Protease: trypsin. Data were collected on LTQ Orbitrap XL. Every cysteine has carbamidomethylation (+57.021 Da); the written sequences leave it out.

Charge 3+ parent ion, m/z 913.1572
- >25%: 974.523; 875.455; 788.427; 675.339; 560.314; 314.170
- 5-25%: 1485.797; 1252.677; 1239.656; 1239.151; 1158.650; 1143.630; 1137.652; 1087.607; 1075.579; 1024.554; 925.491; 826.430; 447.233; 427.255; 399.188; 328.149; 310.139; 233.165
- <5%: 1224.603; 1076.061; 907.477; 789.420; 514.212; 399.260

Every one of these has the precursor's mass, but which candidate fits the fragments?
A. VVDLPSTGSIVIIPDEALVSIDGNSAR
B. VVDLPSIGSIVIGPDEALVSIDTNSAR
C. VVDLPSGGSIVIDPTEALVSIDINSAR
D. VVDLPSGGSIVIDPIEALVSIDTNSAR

C. Matching b and y ions: 4 for A, 4 for B, 15 for C and 9 for D.

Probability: 0.99
Peak labels: 447.233 y4 | 560.314 y5 | 675.339 y6 | 788.427 y7 | 875.455 y8 | 974.523 y9 | 1087.607 y10 | 1158.650 y11 | 1485.797 y14 | 314.170 b3 | 427.255 b4 | 925.491 b10 | 1024.554 b11 | 1137.652 b12 | 1252.677 b13 | 399.260 a4 | 907.477 precursor-NH3+++ | 310.139 internal PTE-H2O | 328.149 internal PTE | 399.188 internal PTEA